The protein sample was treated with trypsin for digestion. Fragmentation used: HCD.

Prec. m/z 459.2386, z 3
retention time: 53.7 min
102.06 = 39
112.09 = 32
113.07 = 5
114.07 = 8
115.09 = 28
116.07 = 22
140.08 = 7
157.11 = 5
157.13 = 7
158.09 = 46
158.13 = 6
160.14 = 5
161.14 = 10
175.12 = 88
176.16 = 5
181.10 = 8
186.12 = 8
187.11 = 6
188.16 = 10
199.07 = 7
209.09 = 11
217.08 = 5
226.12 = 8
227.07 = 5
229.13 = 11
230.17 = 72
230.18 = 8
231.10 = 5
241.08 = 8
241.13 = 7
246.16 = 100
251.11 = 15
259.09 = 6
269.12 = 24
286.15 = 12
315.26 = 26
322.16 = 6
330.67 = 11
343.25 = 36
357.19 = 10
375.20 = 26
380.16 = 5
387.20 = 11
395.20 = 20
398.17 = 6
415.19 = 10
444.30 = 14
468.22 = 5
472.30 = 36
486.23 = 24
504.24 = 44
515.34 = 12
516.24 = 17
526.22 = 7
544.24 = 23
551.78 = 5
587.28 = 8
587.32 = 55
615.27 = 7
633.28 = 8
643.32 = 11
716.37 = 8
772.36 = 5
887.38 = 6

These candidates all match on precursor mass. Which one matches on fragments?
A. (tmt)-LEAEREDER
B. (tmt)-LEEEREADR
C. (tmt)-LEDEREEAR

Best fit: C
Matched b and y ions: 3 for A, 4 for B and 10 for C.

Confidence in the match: 99%
Fragment annotation: 175.12 -> y1; 246.16 -> y2; 375.20 -> y3; 504.24 -> y4; 330.67 -> y5²⁺; 395.20 -> y6²⁺; 343.25 -> b1; 472.30 -> b2; 587.32 -> b3; 716.37 -> b4; 157.11 -> y1-H2O; 158.09 -> y1-NH3; 229.13 -> y2-NH3; 357.19 -> y3-H2O; 486.23 -> y4-H2O; 643.32 -> y5-NH3; 322.16 -> y5-NH3²⁺; 772.36 -> y6-NH3; 887.38 -> y7-NH3; 315.26 -> a1; 444.30 -> a2; 231.10 -> int EE-CO; 241.08 -> int EE-H2O; 259.09 -> int EE; 286.15 -> int ER; 415.19 -> int ERE; 544.24 -> int EREE; 102.06 -> Imm-E; 112.09 -> Imm-R-NH3; 230.17 -> cleaved tag